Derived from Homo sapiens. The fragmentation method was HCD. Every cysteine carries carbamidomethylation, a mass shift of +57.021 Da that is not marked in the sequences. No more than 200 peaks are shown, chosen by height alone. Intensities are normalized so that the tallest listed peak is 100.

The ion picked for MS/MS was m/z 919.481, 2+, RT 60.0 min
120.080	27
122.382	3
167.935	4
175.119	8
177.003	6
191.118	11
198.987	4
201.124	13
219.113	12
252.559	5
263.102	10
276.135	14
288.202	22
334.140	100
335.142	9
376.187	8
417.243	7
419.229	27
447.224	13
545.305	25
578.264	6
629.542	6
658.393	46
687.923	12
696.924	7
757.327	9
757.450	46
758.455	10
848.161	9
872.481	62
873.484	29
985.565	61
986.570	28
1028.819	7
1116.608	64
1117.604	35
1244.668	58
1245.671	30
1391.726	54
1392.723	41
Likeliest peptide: AFDIFQMLDVLQELR, 99%
Mods: none
Formula: C84H132N20O24S
Calculated mass: 1836.9444 Da
Protein match: DNA repair protein RAD51 homolog 4 (RAD51D, O75771)
Residues: 172-186
Observed mass: 1836.947 Da
What each peak is: immonium F 120.080 | y1 175.119 | a2 191.118 | b2 219.113 | internal FD 263.102 | internal FQ 276.135 | y2 288.202 | b3 334.140 | b3 13C 335.142 | internal FDI 376.187 | y3 417.243 | a4 419.229 | b4 447.224 | y4 545.305 | y5 658.393 | y6 757.450 | y6 13C 758.455 | y7 872.481 | y7 13C 873.484 | y8 985.565 | y8 13C 986.570 | y9 1116.608 | y9 13C 1117.604 | y10 1244.668 | y10 13C 1245.671 | y11 1391.726 | y11 13C 1392.723